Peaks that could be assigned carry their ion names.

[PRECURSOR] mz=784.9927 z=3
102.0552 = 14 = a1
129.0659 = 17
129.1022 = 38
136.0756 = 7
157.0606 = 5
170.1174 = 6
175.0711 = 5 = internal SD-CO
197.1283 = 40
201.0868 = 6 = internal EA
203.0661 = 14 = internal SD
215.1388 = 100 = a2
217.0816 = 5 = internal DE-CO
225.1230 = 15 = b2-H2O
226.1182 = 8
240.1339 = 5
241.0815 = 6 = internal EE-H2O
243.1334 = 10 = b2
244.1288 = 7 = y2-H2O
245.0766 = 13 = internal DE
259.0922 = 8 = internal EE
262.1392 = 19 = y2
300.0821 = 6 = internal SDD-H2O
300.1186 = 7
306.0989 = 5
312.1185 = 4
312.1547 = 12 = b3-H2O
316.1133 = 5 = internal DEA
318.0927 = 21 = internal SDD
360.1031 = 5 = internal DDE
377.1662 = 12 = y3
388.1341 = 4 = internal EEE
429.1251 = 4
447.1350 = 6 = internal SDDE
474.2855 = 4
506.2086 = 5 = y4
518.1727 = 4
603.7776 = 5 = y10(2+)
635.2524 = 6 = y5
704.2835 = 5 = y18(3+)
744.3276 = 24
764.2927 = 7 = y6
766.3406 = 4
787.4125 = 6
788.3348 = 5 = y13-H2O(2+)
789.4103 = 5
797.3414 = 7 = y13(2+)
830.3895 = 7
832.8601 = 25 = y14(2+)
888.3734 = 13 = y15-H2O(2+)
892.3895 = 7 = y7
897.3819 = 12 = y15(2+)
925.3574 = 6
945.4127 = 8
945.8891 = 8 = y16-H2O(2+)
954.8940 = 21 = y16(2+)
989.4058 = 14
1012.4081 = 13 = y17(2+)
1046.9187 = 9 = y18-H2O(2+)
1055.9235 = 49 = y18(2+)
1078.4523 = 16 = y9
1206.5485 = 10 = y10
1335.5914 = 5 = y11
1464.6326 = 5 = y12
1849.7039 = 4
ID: EISDDEAEEEKGEKEEEDKD [99%]
Molecular formula: C93H145N23O48
Calculated monoisotopic mass: 2351.9612 Da
Precursor error: -2.1 ppm
Intensity explained: 70%
Precursor neutral mass: 2351.956 Da

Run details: The sample derives from Homo sapiens. The sample: material: T lymphocyte nuclei; extract: TiO2 phosphopeptide enrichment; silac mix: resting vs IL-2 stimulated 5 min. Fragmentation was carried out by HCD.